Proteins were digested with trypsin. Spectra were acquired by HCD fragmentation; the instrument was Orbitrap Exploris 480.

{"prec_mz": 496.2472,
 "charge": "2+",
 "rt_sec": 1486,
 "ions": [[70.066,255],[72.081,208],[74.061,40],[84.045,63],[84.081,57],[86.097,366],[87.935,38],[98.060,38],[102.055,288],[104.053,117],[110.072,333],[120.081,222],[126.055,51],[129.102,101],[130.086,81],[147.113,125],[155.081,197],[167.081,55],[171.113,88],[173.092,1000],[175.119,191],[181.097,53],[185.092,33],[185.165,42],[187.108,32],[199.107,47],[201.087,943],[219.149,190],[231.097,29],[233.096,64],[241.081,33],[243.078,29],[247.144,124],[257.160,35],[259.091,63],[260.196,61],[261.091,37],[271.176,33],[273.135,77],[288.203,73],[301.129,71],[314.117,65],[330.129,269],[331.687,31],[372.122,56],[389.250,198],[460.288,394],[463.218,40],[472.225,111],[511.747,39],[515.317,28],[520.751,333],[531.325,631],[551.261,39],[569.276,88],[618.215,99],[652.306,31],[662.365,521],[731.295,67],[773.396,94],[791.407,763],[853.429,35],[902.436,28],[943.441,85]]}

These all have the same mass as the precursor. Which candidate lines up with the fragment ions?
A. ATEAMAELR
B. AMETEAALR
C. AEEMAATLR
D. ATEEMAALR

C
Compare the matched b and y ions: 3 for A, 2 for B, 10 for C and 3 for D.

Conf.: firm
Peak identities:
| m/z | ion |
|---|---|
| 74.061 | imm T |
| 84.045 | imm E-H2O |
| 86.097 | imm L/I |
| 102.055 | imm E |
| 104.053 | imm M |
| 173.092 | a2 |
| 175.119 | y1 |
| 201.087 | b2 |
| 231.097 | internal-EE-CO |
| 233.096 | internal-EM-CO |
| 241.081 | internal-EE-H2O |
| 243.078 | internal-EM-H2O |
| 257.160 | y5-H2O++ |
| 259.091 | internal-EE |
| 261.091 | internal-EM |
| 271.176 | y2-NH3 |
| 288.203 | y2 |
| 330.129 | b3 |
| 331.687 | y6++ |
| 389.250 | y3 |
| 460.288 | y4 |
| 531.325 | y5 |
| 662.365 | y6 |
| 773.396 | y7-H2O |
| 791.407 | y7 |
| 902.436 | y8-H2O |